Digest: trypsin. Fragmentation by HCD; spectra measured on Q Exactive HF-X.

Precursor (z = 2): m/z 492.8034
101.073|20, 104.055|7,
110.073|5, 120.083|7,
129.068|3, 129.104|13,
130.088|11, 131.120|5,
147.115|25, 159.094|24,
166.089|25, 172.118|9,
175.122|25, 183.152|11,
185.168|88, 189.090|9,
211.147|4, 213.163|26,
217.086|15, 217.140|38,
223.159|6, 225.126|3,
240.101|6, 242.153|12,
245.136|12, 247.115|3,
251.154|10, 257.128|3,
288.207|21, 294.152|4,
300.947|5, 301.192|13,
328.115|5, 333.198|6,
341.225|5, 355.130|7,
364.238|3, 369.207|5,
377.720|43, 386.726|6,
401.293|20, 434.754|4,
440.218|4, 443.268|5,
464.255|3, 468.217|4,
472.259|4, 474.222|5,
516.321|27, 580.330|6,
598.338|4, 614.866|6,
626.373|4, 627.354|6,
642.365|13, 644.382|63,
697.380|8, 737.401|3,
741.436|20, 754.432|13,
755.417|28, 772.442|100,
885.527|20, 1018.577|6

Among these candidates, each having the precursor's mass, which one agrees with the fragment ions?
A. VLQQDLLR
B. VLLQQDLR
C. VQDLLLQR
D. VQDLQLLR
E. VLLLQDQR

Candidate A. Compare the matched b and y ions: 11 for A, 8 for B, 3 for C, 6 for D and 6 for E.

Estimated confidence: confident
Assignments: y6 at 772.44, a2 at 185.17, y5 at 644.38, y6-18(2+) at 377.72, y6-17 at 755.42, y4 at 516.32, b2 at 213.16, y1 at 175.12, y2 at 288.21, y3 at 401.29, Q immonium at 101.07, y7 at 885.53, y6-18 at 754.43, LQ internal at 242.15, y5-17 at 627.35, y6(2+) at 386.73, b3 at 341.23, y7(2+) at 443.27, y5-18 at 626.37, y7-17(2+) at 434.75, QQ internal at 257.13
Probably mixed in: MIVGLGNPGK/2 at m/z 493.29, with y1 at 147.12, b2 at 245.14, y3 at 301.19, y5 at 472.26, y7 at 642.37, y8 at 741.44